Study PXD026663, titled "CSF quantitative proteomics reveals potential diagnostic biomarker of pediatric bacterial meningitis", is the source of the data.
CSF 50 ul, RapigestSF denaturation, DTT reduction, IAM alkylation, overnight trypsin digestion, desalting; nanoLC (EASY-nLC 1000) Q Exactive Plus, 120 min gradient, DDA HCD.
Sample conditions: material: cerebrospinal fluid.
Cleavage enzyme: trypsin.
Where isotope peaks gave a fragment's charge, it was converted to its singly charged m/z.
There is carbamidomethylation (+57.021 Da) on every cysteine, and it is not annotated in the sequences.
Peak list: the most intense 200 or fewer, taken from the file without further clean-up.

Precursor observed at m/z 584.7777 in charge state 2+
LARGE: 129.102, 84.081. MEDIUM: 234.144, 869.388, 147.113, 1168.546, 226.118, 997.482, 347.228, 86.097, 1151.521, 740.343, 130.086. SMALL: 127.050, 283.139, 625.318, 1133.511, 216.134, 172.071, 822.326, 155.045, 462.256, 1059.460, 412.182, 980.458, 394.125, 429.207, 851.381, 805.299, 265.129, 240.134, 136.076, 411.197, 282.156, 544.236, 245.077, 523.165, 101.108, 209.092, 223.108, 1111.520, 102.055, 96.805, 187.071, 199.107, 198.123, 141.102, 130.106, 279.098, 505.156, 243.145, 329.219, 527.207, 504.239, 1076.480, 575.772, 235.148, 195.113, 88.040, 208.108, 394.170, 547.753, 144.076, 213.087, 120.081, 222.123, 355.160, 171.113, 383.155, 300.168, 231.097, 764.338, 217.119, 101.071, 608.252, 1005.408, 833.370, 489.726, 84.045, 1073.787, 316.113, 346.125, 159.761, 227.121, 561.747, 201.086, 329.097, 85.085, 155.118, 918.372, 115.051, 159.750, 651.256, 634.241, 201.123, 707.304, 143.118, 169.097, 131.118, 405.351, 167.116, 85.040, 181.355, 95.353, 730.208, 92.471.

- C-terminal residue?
  That is lysine (K).

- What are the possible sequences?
  GNKEDYDLSK
Certainty: near certain, 99%

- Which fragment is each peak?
  y1-H2O = 129.102, Imm-K-NH3 = 84.081, y2 = 234.144, y7 = 869.388, y1 = 147.113, precursor = 1168.546, y8 = 997.482, y3 = 347.228, Imm-L/I = 86.097, y6 = 740.343, y1-NH3 = 130.086, b3-NH3 = 283.139, y5 = 625.318, y2-H2O = 216.134, b2 = 172.071, b7 = 822.326, b2-NH3 = 155.045, y4 = 462.256, b4-NH3 = 412.182, y8-NH3 = 980.458, internal DYD = 394.125, b4 = 429.207, y7-H2O = 851.381, b7-NH3 = 805.299, Imm-Y = 136.076, b4-H2O = 411.197, b3-H2O = 282.156, b5 = 544.236, internal ED = 245.077, internal EDYD = 523.165, Imm-K = 101.108, y9 = 1111.520, Imm-E = 102.055, y1-H2O M+1 = 130.106, internal DY = 279.098, internal NK = 243.145, y3-H2O = 329.219, b5-NH3 = 527.207, precursor-H2O(2+) = 575.772, y2 M+1 = 235.148, Imm-D = 88.040, y9-NH3(2+) = 547.753, a2 = 144.076, b3 = 300.168, y2-NH3 = 217.119, b9-NH3 = 1005.408, Imm-E-H2O = 84.045, Imm-K-NH3 M+1 = 85.085, internal LS = 201.123, b6 = 707.304